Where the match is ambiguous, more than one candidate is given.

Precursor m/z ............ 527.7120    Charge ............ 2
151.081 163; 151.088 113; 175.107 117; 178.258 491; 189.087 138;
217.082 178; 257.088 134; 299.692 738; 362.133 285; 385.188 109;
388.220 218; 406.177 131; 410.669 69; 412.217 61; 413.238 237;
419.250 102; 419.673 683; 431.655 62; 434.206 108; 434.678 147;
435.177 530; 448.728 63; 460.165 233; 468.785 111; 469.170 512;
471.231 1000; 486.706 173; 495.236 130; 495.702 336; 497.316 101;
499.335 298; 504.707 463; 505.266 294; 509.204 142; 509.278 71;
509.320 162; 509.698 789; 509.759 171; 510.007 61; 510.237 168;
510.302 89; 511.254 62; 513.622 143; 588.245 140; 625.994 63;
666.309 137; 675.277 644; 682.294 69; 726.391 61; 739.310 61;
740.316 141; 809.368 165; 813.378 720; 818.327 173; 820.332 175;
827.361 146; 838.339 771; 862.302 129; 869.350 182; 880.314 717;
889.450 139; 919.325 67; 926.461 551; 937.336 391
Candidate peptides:
1. DTYSHM[Oxidation]EGV: 0.99
PTMs: oxidation on M6
Chemical formula: C43H63N11O18S
Calculated monoisotopic mass: 1053.4073 Da
Precursor error: +2.0 ppm
Share of listed intensity explained: 33%
Backbone bonds with an ion: 5 of 8
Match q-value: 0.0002
Precursor neutral mass: 1053.409 Da
Residues the ladder does not order: D1-T2, H5-E7
Peak annotations:
- 175.107: y2
- 189.087: a2
- 217.082: b2
- 362.133: b3-18
- 410.669: y7-18^2
- 419.673: y7^2
- 431.655: b7-18^2
- 460.165: b8-18^2
- 469.170: b8^2
- 588.245: y5
- 675.277: y6
- 820.332: y7-18
- 838.339: y7
- 862.302: b7-18
- 880.314: b7
- 919.325: b8-18
- 937.336: b8

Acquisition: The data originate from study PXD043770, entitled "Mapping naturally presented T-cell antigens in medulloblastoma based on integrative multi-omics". Sample origin: Homo sapiens. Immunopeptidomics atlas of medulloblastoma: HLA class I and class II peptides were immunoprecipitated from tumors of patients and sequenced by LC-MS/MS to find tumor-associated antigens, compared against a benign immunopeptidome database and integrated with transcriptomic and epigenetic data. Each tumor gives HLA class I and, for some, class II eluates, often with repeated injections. Sample details: material: brain tumor tissue; clinical group: medulloblastoma; extract: HLA class I immunoprecipitation (W6/32). Was there a digestion step? No, the peptides were measured without protease treatment. Run on Orbitrap Fusion Lumos, fragmented with CID.